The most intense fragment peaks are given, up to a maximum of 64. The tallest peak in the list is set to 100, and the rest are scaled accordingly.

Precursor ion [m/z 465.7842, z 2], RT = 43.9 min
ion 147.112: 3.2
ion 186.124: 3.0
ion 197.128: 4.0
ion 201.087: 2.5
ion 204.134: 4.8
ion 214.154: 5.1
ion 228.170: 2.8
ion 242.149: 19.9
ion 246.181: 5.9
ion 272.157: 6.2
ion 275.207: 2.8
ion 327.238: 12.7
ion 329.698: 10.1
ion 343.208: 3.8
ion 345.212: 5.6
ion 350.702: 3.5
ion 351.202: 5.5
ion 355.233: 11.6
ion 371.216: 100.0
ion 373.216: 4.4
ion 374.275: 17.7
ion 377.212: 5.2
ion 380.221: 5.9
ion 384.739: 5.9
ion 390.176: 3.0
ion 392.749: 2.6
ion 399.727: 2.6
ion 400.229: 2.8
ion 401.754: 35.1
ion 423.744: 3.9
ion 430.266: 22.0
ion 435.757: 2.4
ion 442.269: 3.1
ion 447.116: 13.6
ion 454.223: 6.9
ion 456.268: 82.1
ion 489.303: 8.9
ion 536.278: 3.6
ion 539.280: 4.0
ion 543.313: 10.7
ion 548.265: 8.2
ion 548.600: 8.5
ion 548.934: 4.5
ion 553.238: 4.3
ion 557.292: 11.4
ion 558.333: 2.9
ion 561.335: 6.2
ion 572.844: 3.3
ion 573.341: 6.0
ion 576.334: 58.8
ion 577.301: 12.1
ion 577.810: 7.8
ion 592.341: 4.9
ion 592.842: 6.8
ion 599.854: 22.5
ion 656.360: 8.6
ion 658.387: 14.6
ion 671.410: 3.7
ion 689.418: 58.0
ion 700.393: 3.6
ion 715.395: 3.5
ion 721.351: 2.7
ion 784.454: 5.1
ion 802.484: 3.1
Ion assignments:
y1 +K	147.11
y2 +K	275.21
y3 +V	374.28
y4 +D	489.30
y5 +S	576.33
y6 +L	689.42
y6++	345.21
y7++ +I	401.75
y8++ +G	430.27
b3 +AGI	242.15
b4 +L	355.23
b5 +S	442.27
b6 +D	557.29
b7 +V	656.36
b8 +K	784.45
y6-H2O	671.41
y7-H2O++	392.75
b6-H2O	539.28
a3	214.15
a4	327.24
Candidate peptides:
  AGILSDVKK, 99%
Mods: none; Formula: C41H75N11O13; Theoretical neutral mass: 929.5546 Da; Cleavages seen: 8 of 8; Precursor neutral mass: 929.554 Da

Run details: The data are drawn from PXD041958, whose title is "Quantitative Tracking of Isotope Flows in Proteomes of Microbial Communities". The sample: organism: acid mine drainage microbial community; material: biofilm; time: time point 0; setting: laboratory bioreactor, 40 °C, aerobic. The protease here was trypsin. Run on LTQ Orbitrap Velos, fragmented with CID.